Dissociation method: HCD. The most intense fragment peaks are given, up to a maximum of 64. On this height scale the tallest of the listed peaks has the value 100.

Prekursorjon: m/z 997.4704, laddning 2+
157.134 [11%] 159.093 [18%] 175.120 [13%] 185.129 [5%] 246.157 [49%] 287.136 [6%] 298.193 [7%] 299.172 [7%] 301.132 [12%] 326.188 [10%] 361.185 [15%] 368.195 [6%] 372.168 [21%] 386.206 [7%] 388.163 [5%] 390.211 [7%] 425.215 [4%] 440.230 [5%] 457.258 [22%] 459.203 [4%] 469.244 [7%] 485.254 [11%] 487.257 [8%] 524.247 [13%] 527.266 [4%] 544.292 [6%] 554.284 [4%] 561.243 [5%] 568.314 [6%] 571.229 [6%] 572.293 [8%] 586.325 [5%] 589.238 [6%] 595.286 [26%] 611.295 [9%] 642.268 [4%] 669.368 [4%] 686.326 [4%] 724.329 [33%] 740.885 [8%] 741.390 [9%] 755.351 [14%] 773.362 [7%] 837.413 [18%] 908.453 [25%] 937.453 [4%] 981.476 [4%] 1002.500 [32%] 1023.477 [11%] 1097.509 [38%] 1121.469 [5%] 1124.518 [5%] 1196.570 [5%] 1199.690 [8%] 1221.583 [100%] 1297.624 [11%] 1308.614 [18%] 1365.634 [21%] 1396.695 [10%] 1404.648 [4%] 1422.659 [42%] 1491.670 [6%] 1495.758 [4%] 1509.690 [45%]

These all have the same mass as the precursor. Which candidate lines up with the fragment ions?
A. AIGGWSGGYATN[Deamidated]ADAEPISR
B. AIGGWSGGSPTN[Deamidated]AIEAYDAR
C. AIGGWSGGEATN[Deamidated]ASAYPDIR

It is B, AIGGWSGGSPTN[Deamidated]AIEAYDAR. Ion matches (b and y): 11 for A, 22 for B and 11 for C.

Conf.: 0.99
Interpreted peaks: 1221.583 (y11) | 246.157 (y2) | 1509.690 (y15) | 1422.659 (y14) | 724.329 (y6) | 595.286 (y5) | 908.453 (y8) | 457.258 (a5) | 1365.634 (y13) | 159.093 (imm(W)) | 1308.614 (y12) | 837.413 (y7) | 361.185 (y3) | 755.351 (y15(2+)) | 175.120 (y1) | 524.247 (y4) | 301.132 (internal-GGW) | 485.254 (b5) | 157.134 (a2) | 1023.477 (y9) | 611.295 (y11(2+)) | 773.362 (b9) | 299.172 (b4) | 1491.670 (y15-H2O) | 1124.518 (y10) | 388.163 (internal-GGWS) | 185.129 (b2) | 686.326 (b8) | 1404.648 (y14-H2O)